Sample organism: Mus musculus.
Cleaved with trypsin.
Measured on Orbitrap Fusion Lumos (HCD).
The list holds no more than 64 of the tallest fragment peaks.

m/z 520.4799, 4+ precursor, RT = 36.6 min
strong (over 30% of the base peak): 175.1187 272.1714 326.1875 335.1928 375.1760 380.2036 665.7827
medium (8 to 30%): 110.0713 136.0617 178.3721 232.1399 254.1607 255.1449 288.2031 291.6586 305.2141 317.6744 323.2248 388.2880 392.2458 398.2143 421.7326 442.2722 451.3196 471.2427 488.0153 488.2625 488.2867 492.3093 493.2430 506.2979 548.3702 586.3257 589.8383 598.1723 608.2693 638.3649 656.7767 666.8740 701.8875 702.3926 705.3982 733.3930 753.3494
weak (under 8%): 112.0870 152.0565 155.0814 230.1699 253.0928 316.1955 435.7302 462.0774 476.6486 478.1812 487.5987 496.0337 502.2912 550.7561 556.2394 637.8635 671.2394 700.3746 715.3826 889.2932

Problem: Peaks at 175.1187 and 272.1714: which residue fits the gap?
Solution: Gap: 97.0527 | Match: proline (P) | Residue mass: 97.0528

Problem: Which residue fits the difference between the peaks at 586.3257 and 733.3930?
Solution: Gap 147.0673: phenylalanine (F), residue mass 147.0684.

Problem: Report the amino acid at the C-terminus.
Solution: R (arginine).

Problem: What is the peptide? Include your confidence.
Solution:
- (+304.21)-HGSFHDDDDPRGS(+79.97)PR | very strong

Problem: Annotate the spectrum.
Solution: 110.0713 = H immonium, 112.0870 = R-NH3 immonium, 175.1187 = y1, 253.0928 = int. HD, 254.1607 = y2-H2O, 255.1449 = y2-NH3, 272.1714 = y2, 305.2141 = cleaved tag, 326.1875 = y6-H3PO4(2+), 375.1760 = y6(2+), 398.2143 = y4-H3PO4, 435.7302 = b5(2+), 442.2722 = b1, 478.1812 = y4-H2O, 493.2430 = b6(2+), 550.7561 = b7(2+), 556.2394 = y10-H3PO4(2+), 586.3257 = b3, 608.2693 = b8(2+), 656.7767 = b9-H2O(2+), 665.7827 = b9(2+), 705.3982 = a4, 715.3826 = b4-H2O, 733.3930 = b4

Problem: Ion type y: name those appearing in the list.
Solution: y1, y2 and y6.

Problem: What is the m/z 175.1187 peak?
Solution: For m/z 175.1187, the assignment is y1: the last residue (R), charge 1+.

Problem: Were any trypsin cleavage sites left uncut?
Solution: Number missed: 1, directly after R11.